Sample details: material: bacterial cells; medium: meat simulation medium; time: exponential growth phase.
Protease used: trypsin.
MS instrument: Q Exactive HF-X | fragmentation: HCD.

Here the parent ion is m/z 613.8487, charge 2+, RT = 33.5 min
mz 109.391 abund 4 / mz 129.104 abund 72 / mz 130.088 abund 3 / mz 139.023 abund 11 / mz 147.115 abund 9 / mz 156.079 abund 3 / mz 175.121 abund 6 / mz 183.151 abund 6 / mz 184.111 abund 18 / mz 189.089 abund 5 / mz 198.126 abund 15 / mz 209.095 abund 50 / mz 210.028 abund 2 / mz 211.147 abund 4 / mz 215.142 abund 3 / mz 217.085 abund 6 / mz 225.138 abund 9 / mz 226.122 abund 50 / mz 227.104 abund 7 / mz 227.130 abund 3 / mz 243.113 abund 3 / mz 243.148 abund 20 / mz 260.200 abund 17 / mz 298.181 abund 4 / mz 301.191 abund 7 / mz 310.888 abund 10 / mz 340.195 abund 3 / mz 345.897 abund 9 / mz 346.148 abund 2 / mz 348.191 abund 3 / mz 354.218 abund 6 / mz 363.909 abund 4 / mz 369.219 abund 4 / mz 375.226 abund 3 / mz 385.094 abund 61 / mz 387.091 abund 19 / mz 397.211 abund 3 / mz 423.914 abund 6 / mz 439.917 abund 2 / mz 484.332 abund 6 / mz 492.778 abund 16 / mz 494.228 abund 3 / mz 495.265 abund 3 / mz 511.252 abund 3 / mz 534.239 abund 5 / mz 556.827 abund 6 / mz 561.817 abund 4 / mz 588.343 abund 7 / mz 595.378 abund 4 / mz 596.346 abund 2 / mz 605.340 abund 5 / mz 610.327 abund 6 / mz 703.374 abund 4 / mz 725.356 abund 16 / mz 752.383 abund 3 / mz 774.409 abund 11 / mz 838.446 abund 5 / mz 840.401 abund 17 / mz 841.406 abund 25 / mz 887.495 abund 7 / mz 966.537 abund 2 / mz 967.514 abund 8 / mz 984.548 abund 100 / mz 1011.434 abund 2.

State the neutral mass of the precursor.
Neutral mass = 2 × (m/z − 1.00728) = 1225.683 Da.

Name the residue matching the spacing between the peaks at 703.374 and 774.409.
Between the peaks lies a gap of 71.035, matching alanine (A), for which the residue mass is 71.037.

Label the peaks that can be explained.
mz,ion
129.104,y(1)-H2O
130.088,y(1)-NH3
147.115,y(1)
225.138,b(2)-H2O
226.122,b(2)-NH3
243.148,b(2)
260.200,y(2)
375.226,y(3)
397.211,internal PLAD
492.778,y(9)++
556.827,y(10)++
588.343,y(5)
605.340,precursor-NH3++
610.327,internal PLADNV
703.374,y(6)
774.409,y(7)
887.495,y(8)
966.537,y(9)-H2O
967.514,y(9)-NH3
984.548,y(9)

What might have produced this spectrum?
1. NKPLADNVDLK (confident)

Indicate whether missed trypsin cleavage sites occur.
It has none.